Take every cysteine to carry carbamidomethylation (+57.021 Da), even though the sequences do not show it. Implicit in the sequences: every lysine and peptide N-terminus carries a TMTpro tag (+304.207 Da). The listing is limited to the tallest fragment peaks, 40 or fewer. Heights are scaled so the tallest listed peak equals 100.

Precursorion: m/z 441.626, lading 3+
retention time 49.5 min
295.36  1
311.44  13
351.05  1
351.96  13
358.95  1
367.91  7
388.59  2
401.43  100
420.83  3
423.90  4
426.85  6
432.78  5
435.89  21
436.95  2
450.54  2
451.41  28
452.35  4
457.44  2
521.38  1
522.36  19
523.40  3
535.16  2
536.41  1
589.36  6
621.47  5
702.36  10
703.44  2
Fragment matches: 311.44: y3^2+ | 351.96: b4^2+ | 367.91: y4^2+ | 401.43: b5^2+ | 435.89: prec-H2O^3+ | 451.41: y1 | 452.35: y1 M+1 | 522.36: y2 | 523.40: y2 M+1 | 589.36: b3 | 621.47: y3 | 702.36: b4 | 703.44: b4 M+1
Assignment: NAVIVAK
Match confidence: 0.90
Runners-up: none
Modifications: only the fixed ones; Intensity explained: 87%; Bonds covered: 4 of 6; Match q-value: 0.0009

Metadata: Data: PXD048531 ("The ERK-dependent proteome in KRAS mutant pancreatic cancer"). The material is from Homo sapiens. Experimental condition: material: cultured cells; health: pancreatic ductal adenocarcinoma (KRAS mutant); extract: total peptides (global proteome); multiplexed conditions: SCH772984 1 uM vs vehicle (DMSO), 1 h and 24 h; fraction: 15. The protease here was trypsin. The instrument in this experiment was Orbitrap Fusion Lumos; ions were fragmented by CID. Low-resolution MS/MS; allow 0.5 m/z on fragment masses.